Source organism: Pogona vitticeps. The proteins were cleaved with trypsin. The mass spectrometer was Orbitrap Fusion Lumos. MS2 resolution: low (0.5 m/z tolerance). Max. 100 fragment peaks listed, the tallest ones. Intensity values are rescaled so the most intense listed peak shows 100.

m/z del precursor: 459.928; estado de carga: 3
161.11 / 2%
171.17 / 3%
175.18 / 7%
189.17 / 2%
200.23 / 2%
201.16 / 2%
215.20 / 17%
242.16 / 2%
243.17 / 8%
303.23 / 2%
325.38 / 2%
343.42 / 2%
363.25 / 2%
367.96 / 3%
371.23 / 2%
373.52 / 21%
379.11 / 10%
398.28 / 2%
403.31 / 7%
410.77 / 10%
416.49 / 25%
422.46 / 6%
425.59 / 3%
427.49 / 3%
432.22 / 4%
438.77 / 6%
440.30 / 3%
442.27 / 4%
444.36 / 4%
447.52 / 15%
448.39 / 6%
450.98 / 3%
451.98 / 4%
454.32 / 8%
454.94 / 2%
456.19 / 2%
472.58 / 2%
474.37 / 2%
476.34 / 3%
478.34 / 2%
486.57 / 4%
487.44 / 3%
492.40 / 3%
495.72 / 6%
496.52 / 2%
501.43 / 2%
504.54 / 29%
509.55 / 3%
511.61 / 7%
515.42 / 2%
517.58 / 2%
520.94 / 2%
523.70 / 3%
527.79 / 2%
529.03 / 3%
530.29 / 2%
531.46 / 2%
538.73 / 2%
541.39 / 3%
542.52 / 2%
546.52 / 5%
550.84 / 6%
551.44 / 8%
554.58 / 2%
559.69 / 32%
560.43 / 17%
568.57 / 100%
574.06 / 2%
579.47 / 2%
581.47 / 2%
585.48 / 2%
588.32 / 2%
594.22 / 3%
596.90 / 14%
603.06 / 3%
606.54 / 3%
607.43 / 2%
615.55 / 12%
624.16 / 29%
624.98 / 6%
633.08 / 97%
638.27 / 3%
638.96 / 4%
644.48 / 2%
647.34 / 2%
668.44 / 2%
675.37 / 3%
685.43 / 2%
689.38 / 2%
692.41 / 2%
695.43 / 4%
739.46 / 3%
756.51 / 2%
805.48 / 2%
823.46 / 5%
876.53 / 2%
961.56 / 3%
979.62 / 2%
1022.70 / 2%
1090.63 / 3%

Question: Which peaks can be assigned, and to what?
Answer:
y1 +R: 175.18
y3 +LR: 444.36
y6 +AQL: 756.51
y6^2+: 379.11
y7^2+ +H: 447.52
y8^2+ +N: 504.54
y9^2+ +Q: 568.57
y10^2+ +E: 633.08
b2 +LE: 243.17
y10-H2O^3+: 416.49
a2: 215.20
y10-H2O^2+ or y10-NH3^2+: 624.16
prec-H2O^3+: 454.32

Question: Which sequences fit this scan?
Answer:
1. LEQNHAQLLRR (prob. 99%)

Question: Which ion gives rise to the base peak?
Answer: Peak at m/z 568.57, assigned y9^2+: the last 9 residues (QNHAQLLRR), charge 2+.

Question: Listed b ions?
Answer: b2.

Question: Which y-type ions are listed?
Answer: y1, y3, y6, y7, y8, y9 and y10.

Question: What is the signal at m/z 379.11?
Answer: The signal at m/z 379.11 corresponds to y6^2+, namely the last 6 residues (AQLLRR), charge 2+.